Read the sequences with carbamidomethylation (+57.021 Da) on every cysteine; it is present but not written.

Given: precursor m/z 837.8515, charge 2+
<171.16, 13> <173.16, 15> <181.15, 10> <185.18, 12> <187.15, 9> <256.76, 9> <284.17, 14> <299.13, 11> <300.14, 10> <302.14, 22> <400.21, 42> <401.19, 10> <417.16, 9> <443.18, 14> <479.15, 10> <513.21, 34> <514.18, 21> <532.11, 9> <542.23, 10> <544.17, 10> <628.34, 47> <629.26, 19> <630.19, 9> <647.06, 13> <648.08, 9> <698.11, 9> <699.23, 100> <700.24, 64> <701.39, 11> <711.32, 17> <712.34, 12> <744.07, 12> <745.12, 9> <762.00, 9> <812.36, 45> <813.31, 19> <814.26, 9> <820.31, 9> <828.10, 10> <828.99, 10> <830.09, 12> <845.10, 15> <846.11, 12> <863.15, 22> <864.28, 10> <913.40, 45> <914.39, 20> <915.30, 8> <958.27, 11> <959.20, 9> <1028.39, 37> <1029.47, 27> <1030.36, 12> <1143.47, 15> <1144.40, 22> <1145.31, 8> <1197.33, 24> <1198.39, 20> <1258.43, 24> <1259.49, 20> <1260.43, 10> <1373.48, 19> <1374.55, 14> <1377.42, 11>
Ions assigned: 185.18 [y1]; 299.13 [y2]; 302.14 [b3]; 400.21 [y3]; 401.19 [y3 iso1]; 417.16 [b4]; 513.21 [y4]; 532.11 [b5]; 628.34 [y5]; 629.26 [y5 iso1]; 647.06 [b6]; 699.23 [y6]; 744.07 [b7-H2O]; 762.00 [b7]; 812.36 [y7]; 813.31 [y7 iso1]; 828.99 [precursor-H2O++]; 845.10 [b8-H2O]; 863.15 [b8]; 864.28 [b8 iso1]; 913.40 [y8]; 914.39 [y8 iso1]; 958.27 [b9-H2O]; 959.20 [b9-H2O iso1]; 1028.39 [y9]; 1029.47 [y9 iso1]; 1143.47 [y10]; 1144.40 [b11-H2O]; 1145.31 [b11-H2O iso1]; 1258.43 [y11]; 1259.49 [y11 iso1]; 1373.48 [y12]; 1374.55 [y12 iso1]
Likeliest peptide: DGEDDDDTIADITNR[+10.0083] (0.99)
Modified residues: a heavy SILAC label on R15
Measured neutral mass: 1673.688 Da

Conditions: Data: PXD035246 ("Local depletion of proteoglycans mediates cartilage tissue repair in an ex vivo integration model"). This sample is of Sus scrofa domesticus origin. Porcine articular cartilage explants were injured (cut) or left uninjured and cultured to study how damaged cartilage surfaces integrate. Newly synthesized proteins were labelled by pulsed SILAC (heavy arginine and lysine for 7 days after a light pre-culture) and the integration tissue was analysed by proteomics. Recorded for this sample: material: articular cartilage explant; medium: SILAC DMEM with 10% dialyzed FBS, heavy arginine and lysine. Digestion enzyme: trypsin. Instrument: Orbitrap Fusion Lumos (fragmentation by HCD). Fragment tolerance: 0.5 m/z.